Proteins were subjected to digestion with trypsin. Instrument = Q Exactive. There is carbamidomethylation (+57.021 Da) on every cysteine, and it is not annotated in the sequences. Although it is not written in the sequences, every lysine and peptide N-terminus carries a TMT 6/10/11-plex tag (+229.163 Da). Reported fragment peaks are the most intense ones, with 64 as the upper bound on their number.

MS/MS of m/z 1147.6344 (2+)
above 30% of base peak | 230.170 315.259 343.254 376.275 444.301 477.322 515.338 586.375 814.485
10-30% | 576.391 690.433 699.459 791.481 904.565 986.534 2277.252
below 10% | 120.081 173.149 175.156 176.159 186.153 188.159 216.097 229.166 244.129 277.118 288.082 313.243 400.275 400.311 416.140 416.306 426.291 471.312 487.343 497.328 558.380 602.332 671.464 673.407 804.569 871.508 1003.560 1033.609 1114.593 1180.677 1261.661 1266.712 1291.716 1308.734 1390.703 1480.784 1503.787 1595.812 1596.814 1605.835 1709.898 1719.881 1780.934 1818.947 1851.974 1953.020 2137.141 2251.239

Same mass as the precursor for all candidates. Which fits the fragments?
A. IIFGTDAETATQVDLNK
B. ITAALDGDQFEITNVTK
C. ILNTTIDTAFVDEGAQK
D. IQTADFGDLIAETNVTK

Selected: B, ITAALDGDQFEITNVTK. The matched b and y ions number 2 for A, 23 for B, 3 for C and 8 for D.

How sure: confident
Annotated peaks: 230.170 [tag ion]; 586.375 [b4]; 343.254 [b1]; 814.485 [b6]; 477.322 [y2]; 515.338 [b3]; 376.275 [y1]; 444.301 [b2]; 315.259 [a1]; 791.481 [y5]; 699.459 [b5]; 986.534 [b8]; 690.433 [y4]; 576.391 [y3]; 904.565 [y6]; 1114.593 [b9]; 487.343 [a3]; 1480.784 [y11]; 558.380 [y3-H2O]; 1390.703 [b11]; 1033.609 [y7]; 1261.661 [b10]; 1308.734 [y9]; 497.328 [b3-H2O]; 871.508 [b7]; 1180.677 [y8]; 120.081 [F immonium]; 1291.716 [y9-NH3]; 416.306 [a2]; 671.464 [a5]; 244.129 [int. TAA]; 1595.812 [y12]; 426.291 [b2-H2O]; 277.118 [int. FE]; 673.407 [y4-NH3]; 1503.787 [b12]; 416.140 [int. DGDQ]; 216.097 [int. TN]; 288.082 [int. DGD]